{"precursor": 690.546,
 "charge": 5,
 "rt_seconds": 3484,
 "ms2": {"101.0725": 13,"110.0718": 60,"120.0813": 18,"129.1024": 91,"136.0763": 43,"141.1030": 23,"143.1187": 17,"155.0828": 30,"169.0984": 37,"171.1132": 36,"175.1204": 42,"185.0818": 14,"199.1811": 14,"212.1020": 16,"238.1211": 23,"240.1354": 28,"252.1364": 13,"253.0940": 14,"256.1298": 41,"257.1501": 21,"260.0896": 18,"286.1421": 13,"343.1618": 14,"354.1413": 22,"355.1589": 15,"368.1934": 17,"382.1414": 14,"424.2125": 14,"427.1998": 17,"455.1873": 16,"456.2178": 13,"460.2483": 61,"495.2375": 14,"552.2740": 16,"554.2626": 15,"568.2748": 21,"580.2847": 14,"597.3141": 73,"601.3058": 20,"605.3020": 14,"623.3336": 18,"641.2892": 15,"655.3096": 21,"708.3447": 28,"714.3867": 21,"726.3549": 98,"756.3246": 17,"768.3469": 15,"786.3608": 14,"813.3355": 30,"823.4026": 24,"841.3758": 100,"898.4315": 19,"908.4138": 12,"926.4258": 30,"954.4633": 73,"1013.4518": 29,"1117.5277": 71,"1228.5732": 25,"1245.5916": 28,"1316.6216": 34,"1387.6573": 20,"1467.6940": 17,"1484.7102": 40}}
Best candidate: LGDSVTTDHISPASSIKPGTPAAQYLDEHGVER
Posterior probability: 90%
Modifications: none
Elemental formula: C148H234N42O53
Monoisotopic mass: 3447.6906 Da
From protein: Aconitate hydratase A (acn, Q8NQ98)
Order not shown by the fragments: L1-G2, S4-H9, I10-T20, G30-E32
Peak assignments:
m/z 101.0725: imm Q
m/z 110.0718: imm H
m/z 136.0763: imm Y
m/z 141.1030: int PA-CO
m/z 143.1187: a2
m/z 155.0828: int PG
m/z 169.0984: int PA
m/z 171.1132: b2
m/z 175.1204: y1
m/z 238.1211: int SPA-H2O
m/z 240.1354: int PAA
m/z 253.0940: int DH
m/z 256.1298: int SPA
m/z 260.0896: int GDS
m/z 286.1421: b3
m/z 343.1618: int SPAS
m/z 354.1413: int TDH
m/z 355.1589: b4-H2O
m/z 368.1934: int PAAQ
m/z 455.1873: int TTDH
m/z 460.2483: y4
m/z 580.2847: y5-NH3
m/z 597.3141: y5
m/z 708.3447: y6-H2O
m/z 726.3549: y6
m/z 841.3758: y7
m/z 898.4315: a9
m/z 908.4138: b9-H2O
m/z 926.4258: b9
m/z 954.4633: y8
m/z 1117.5277: y9
m/z 1228.5732: y10-NH3
m/z 1245.5916: y10
m/z 1316.6216: y11
m/z 1387.6573: y12
m/z 1467.6940: y13-NH3
m/z 1484.7102: y13

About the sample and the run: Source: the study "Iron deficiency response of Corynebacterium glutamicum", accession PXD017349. Sample organism: Corynebacterium glutamicum ATCC 13032. The study examines how the soil bacterium Corynebacterium glutamicum adjusts its proteome to iron limitation during growth in glucose minimal medium. Wild-type cells were grown with regular (36 µM) or low (1 µM) iron in biological triplicates, with technical replicates, and harvested in late exponential phase. They were analysed by shotgun nanoLC-MS/MS and SWATH-MS quantification. Proteins were cut into peptides with trypsin. Instrument | TripleTOF 6600.